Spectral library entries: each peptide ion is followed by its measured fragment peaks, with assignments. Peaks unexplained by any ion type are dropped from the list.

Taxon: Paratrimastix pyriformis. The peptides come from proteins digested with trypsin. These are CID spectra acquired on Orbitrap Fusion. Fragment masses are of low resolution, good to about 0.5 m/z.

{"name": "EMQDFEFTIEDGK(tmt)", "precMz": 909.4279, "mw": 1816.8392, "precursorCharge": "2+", "mz": [376.31, 433.36, 486.05, 548.28, 633.20, 651.20, 659.39, 677.30, 678.33, 715.52, 779.35, 780.28, 790.40, 873.46, 891.57, 900.46, 927.33, 1010.44, 1028.43, 1038.69, 1123.55, 1141.50, 1149.69, 1167.82, 1270.60, 1314.79, 1385.66, 1429.87], "intensity": [8, 30, 17, 30, 14, 14, 8, 100, 9, 8, 16, 18, 46, 6, 96, 13, 11, 10, 16, 75, 25, 19, 6, 45, 10, 13, 9, 12], "assignment": ["y1", "y2", "b4-H2O", "y3", "b5-H2O", "b5", "y4-H2O", "y4", "y4 iso1", "y10 2+", "y11 2+", "b6", "y5", "y6-H2O", "y6", "parent-H2O 2+", "b7", "b8-H2O", "b8", "y7", "b9-H2O", "b9", "y8-H2O", "y8", "b10", "y9", "b11", "y10"]}
Posterior probability: 99%

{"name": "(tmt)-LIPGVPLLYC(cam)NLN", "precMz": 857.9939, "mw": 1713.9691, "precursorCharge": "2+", "mz": [315.32, 343.33, 428.52, 456.33, 457.36, 520.09, 683.26, 684.25, 709.51, 710.55, 919.57, 1006.47, 1032.75, 1195.87, 1259.76], "intensity": [3, 14, 4, 100, 26, 8, 21, 9, 62, 34, 8, 33, 20, 10, 30], "assignment": ["a1", "b1", "a2", "b2", "b2 iso1", "y4", "y5", "y5 iso1", "b5", "b5 iso1", "b7", "y8", "b8", "b9", "y11"]}
Posterior probability: 99%